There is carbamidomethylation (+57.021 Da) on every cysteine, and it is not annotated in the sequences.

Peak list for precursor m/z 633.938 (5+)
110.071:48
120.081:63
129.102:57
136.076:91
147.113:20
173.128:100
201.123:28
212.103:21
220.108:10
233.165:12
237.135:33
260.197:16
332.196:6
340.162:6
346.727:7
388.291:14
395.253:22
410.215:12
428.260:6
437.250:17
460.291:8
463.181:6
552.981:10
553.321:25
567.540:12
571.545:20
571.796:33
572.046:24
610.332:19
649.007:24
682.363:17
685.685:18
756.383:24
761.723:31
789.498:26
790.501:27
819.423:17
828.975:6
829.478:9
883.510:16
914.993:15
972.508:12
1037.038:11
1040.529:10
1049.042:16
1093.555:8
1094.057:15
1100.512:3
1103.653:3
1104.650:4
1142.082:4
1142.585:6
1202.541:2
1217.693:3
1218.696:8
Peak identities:
  136.076 imm. Y
  120.081 imm. F
  110.071 imm. H
  761.723 y19 3+
  553.321 y4
  212.103 int PN
  610.332 y15 3+
  819.423 y6
  682.363 y5
  883.510 b7
  1094.057 y18 2+ M+1
  914.993 y15 2+
  233.165 a2
  410.215 y6 2+
  972.508 y16 2+
  552.981 y13 3+
  829.478 y13 2+ M+1
  1093.555 y18 2+
  460.291 int FKLA
  828.975 y13 2+
  332.196 int LAF
  340.162 int PNQ
  1142.585 y19 2+ M+1
  1142.082 y19 2+
Rank 1: IFKLAFYPNQDGDILRDQVLHEHIQR (90%)
Chemical formula: C144H221N41O40 | Monoisotopic mass: 3164.6520 Da | Share of listed intensity explained: 44% | Cleavages seen: 8 of 25

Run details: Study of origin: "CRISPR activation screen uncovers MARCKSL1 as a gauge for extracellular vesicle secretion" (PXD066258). The biological material was derived from Homo sapiens. Proteolysis: trypsin. Spectra were acquired by HCD fragmentation.